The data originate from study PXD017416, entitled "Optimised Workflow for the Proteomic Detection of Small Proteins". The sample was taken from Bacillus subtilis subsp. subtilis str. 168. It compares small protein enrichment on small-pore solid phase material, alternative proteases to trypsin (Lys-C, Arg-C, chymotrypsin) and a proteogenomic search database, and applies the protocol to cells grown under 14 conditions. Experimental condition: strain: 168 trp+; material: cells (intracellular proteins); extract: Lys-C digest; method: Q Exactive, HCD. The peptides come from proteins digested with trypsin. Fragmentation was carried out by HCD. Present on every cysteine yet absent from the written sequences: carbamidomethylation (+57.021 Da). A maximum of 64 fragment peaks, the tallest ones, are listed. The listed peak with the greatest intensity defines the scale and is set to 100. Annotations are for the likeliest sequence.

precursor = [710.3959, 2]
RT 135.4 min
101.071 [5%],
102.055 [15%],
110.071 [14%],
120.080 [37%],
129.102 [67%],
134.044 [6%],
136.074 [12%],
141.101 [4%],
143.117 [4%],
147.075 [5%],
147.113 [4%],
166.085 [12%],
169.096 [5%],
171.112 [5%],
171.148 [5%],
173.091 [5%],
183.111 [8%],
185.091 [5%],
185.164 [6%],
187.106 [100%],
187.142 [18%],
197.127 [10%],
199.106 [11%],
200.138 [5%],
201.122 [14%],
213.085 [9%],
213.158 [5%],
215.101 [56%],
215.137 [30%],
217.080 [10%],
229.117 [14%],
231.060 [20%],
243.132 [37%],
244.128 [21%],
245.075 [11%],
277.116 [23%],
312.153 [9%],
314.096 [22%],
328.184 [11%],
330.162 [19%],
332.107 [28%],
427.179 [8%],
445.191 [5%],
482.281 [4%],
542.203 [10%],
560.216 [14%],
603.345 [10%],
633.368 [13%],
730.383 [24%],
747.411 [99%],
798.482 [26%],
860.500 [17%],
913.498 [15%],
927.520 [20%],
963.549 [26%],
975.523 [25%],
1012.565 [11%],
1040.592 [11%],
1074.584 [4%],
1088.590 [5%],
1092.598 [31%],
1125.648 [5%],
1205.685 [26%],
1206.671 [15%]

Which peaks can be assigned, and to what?
166.085 [y1 +F], 963.549 [y8], 482.281 [y8^2], 1092.598 [y9 +E], 1205.685 [y10 +L], 603.345 [y10^2], 215.101 [b2 +DV], 328.184 [b3 +L], 913.498 [b8], 1012.565 [b9 +V], 1125.648 [b10 +L], 277.116 [y2-H2O], 1074.584 [y9-H2O], 187.106 [a2], 102.055 [immonium E], 120.080 [immonium F]

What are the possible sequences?
DVLETARKVLEF (prob. 99%)

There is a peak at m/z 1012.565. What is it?
The ion b9 gives the peak at m/z 1012.565; it corresponds to the first 9 residues (DVLETARKV), charge 1+.

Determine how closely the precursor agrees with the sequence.
The theoretical m/z is 710.3957, which gives an error of +0.2 ppm.